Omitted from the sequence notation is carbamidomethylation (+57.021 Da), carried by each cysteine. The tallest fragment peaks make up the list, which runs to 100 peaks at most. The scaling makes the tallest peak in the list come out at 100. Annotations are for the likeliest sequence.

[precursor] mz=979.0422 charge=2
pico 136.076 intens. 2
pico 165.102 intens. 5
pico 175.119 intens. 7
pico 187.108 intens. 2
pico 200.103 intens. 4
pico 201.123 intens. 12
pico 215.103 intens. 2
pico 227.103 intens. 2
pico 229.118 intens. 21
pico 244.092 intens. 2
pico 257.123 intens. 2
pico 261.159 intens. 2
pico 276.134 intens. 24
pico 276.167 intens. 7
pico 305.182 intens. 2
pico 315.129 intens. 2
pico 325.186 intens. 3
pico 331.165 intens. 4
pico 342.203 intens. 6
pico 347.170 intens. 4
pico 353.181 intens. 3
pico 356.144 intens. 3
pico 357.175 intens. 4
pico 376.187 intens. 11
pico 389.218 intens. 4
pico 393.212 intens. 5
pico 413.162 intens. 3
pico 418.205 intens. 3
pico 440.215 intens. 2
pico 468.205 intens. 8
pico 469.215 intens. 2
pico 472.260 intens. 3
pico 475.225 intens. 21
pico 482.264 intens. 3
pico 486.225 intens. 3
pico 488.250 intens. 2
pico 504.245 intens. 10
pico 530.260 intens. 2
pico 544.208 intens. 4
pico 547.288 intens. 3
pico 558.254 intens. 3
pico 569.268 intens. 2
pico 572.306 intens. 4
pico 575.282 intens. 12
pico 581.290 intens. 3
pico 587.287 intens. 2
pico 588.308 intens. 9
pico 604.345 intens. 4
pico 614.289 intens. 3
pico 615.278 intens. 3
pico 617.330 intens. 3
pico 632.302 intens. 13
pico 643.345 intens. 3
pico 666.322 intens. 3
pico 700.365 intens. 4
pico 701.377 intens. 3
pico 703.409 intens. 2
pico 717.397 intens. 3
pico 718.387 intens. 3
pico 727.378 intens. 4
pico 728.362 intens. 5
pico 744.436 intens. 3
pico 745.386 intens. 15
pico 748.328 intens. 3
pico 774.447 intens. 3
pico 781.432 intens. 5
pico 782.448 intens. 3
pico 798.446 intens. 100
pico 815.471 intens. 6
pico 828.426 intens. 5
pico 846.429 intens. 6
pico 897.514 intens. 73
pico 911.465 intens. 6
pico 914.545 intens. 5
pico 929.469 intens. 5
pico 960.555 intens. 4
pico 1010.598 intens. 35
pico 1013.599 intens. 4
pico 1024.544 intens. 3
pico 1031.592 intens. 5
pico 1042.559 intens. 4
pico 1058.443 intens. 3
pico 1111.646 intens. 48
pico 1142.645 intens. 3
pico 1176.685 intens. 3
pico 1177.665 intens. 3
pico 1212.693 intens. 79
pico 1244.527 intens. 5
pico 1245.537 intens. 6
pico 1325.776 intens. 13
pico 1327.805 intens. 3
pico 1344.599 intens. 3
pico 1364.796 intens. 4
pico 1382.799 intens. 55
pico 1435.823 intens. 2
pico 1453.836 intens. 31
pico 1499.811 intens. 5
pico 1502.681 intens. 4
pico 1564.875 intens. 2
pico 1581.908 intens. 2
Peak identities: 175.119 -> y1 | 418.205 -> y4 | 475.225 -> y5 | 588.308 -> y6 | 798.446 -> y8 | 897.514 -> y9 | 1010.598 -> y10 | 1111.646 -> y11 | 1212.693 -> y12 | 1325.776 -> y13 | 1382.799 -> y14 | 1453.836 -> y15 | 1581.908 -> y16 | 229.118 -> b2 | 376.187 -> b3 | 504.245 -> b4 | 575.282 -> b5 | 632.302 -> b6 | 745.386 -> b7 | 846.429 -> b8 | 1364.796 -> y14-H2O | 1435.823 -> y15-H2O | 1564.875 -> y16-NH3 | 782.448 -> y16-H2O++ | 558.254 -> b5-NH3 | 614.289 -> b6-H2O | 615.278 -> b6-NH3 | 727.378 -> b7-H2O | 728.362 -> b7-NH3 | 828.426 -> b8-H2O | 929.469 -> b9-H2O | 1042.559 -> b10-H2O | 201.123 -> a2 | 547.288 -> a5 | 717.397 -> a7 | 200.103 -> int. QA | 244.092 -> int. GGE | 257.123 -> int. QAG | 261.159 -> int. LF | 276.134 -> int. FQ | 347.170 -> int. FQA | 389.218 -> int. LFQ
Top candidate: DLFQAGLTTIVPIIGGGER (0.99)
PTMs: none | Molecular formula: C88H145N23O27 | Monoisotopic mass: 1956.0680 Da | Bond coverage: 14 of 18 | From protein: Global transcriptional regulator CodY (codY, A0ABM5LW92) | Location: 104-122

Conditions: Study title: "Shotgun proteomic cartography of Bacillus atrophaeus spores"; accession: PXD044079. The material is from Bacillus atrophaeus ATCC 9372. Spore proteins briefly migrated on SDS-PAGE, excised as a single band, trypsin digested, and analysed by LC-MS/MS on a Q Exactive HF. Sample details: strain: ATCC 9372; material: spores; extract: SDS-PAGE single band, trypsin digest. Digest: trypsin. Acquisition instrument: Q Exactive HF.